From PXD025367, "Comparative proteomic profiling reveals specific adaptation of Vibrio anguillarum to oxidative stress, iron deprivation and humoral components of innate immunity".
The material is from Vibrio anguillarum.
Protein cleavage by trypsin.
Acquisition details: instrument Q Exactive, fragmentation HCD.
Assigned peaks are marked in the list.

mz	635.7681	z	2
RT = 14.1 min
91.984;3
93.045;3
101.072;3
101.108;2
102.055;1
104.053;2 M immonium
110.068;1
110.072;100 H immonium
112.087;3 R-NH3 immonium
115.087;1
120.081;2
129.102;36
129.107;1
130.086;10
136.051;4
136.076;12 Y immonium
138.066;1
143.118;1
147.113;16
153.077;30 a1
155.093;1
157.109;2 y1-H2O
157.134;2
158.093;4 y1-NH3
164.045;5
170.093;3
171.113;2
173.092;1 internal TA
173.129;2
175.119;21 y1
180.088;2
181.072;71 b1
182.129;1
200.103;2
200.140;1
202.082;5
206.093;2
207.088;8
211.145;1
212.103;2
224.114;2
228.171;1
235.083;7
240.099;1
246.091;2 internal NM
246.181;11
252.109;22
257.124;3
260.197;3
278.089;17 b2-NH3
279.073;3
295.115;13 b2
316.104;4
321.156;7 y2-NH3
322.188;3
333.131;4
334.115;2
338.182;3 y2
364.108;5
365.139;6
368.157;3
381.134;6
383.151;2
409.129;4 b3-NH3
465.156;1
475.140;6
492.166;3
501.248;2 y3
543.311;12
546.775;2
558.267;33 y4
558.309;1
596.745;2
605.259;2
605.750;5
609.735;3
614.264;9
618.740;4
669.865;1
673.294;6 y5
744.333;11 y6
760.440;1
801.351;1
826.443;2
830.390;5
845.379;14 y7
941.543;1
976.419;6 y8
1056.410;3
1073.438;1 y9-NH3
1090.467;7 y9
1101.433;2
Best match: (carb)-HNMTADGYYR, highly likely, 85%
Monoisotopic mass: 1269.5197 Da; Matched intensity: 58%; Bond coverage: 9 of 9; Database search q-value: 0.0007; Protein match: Large ribosomal subunit protein bL32 (rpmF, A0A191W535); Organism: Vibrio anguillarum